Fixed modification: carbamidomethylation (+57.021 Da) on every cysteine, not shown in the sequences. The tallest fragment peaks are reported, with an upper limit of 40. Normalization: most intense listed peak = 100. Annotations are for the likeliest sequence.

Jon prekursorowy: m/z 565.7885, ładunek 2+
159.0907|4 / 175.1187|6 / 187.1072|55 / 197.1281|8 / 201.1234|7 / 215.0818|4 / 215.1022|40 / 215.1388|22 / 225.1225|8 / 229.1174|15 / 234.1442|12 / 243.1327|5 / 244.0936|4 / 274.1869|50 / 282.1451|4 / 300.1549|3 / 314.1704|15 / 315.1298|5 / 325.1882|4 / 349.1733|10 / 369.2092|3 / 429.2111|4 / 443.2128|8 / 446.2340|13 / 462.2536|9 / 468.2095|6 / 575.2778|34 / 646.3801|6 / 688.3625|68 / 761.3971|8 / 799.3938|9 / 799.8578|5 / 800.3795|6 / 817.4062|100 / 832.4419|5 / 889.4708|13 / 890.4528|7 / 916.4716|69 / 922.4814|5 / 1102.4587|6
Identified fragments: y1 at 175.1187; a2 at 187.1072; internal-VE-CO at 201.1234; b2 at 215.1022; internal-EI-CO at 215.1388; internal-EI-H2O at 225.1225; internal-VE at 229.1174; internal-EI at 243.1327; y2 at 274.1869; internal-IEG-H2O at 282.1451; internal-IEG at 300.1549; b3 at 314.1704; y4-NH3 at 429.2111; b4 at 443.2128; y4 at 446.2340; y5 at 575.2778; y6 at 688.3625; y7-H2O at 799.3938; y7-NH3 at 800.3795; y7 at 817.4062; y8 at 916.4716
Sequence: DVVEIEGDVR, probability 0.99
Formula: C47H79N13O19 | Calculated mass: 1129.5615 Da | Share of listed intensity explained: 81% | Bond coverage: 7 of 9 | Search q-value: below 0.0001 | Observed mass: 1129.562 Da

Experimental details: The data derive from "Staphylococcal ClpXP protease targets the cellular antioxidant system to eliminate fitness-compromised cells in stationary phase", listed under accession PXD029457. The sample material stems from Staphylococcus aureus. Proteolytic enzyme: trypsin. Mass spectrometer: Orbitrap Fusion Lumos.